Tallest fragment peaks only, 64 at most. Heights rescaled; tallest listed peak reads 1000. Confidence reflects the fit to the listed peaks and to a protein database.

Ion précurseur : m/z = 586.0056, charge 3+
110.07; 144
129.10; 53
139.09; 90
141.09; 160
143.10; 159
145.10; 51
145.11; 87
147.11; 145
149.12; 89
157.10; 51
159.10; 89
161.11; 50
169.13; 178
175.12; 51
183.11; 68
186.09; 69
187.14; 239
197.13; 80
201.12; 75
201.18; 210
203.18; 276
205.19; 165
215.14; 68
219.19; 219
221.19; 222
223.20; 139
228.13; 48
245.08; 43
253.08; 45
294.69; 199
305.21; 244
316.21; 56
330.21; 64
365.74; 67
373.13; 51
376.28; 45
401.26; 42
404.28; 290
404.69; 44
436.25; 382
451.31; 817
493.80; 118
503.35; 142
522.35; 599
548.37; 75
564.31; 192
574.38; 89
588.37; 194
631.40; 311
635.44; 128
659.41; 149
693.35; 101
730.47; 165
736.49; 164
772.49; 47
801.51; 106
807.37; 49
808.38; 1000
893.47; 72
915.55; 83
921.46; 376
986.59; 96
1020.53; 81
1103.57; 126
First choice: [+304.2054]-MQEDLVTLAK[+304.2054]
Certainty: secure
Alternative assignments: n/a
Molecular formula: C63[13C]14H134N18[15N]2O23S
Precursor mass error: -6.4 ppm
Matched intensity: 40%
Bonds covered: 9 of 9
Stretches of unproven order: none
Annotation: 373.13 -> int QED | 436.25 -> b1+ | 451.31 -> y1+ | 522.35 -> y2+ | 564.31 -> b2+ | 635.44 -> y3+ | 693.35 -> b3+ | 736.49 -> y4+ | 808.38 -> b4+ | 893.47 -> a5+ | 921.46 -> b5+ | 1020.53 -> b6+ | 1103.57 -> b7-H2O+

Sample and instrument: The sample originates from Sus scrofa domesticus. Sample details: run type: fraction series; strain: Duroc x Landrace x Large White crossbred; material: longissimus dorsi skeletal muscle; multiplexed diets: control (1.31% lysine), lysine deficiency (0.83% lysine), lysine rescue, pooled reference; fraction: 12. Proteolysis: trypsin. Spectra were acquired by HCD fragmentation; the instrument was Orbitrap Fusion.